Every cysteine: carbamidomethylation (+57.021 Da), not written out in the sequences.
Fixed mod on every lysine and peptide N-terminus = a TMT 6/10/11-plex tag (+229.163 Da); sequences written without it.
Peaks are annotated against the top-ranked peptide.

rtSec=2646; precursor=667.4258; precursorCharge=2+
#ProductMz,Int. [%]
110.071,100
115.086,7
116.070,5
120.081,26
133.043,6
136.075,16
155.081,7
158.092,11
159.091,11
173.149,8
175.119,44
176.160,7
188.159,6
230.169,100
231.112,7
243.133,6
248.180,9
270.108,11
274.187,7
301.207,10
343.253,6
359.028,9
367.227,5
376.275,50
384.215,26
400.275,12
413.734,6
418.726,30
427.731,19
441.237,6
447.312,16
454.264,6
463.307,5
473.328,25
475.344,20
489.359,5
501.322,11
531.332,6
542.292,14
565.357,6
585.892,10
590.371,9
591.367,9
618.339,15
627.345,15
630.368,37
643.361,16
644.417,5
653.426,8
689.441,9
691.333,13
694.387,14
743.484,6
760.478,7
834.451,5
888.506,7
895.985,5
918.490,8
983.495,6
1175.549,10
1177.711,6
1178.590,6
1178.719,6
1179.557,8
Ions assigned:
230.169 → tag ion
376.275 → y1
531.332 → b3
591.367 → y3
644.417 → b4
743.484 → b5
Sequence: SLTLVSQK (0.90)
PTMs: only the fixed ones | Monoisotopic mass: 1332.8382 Da | Error: -0.9 ppm | Share of listed intensity explained: 19% | Cleavages seen: 4 of 7 | Protein match: Large neutral amino acids transporter small subunit 2 (Slc7a8, Q9QXW9) | Protein positions: 481-488 | Protein's organism: Mus musculus

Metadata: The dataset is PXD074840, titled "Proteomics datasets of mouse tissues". The sample is from Mus musculus. The sample: strain: C57BL/6N; sex: male and female mixed in TMT set. The sample was digested using trypsin. Recorded with HCD fragmentation (instrument: Orbitrap Exploris 240).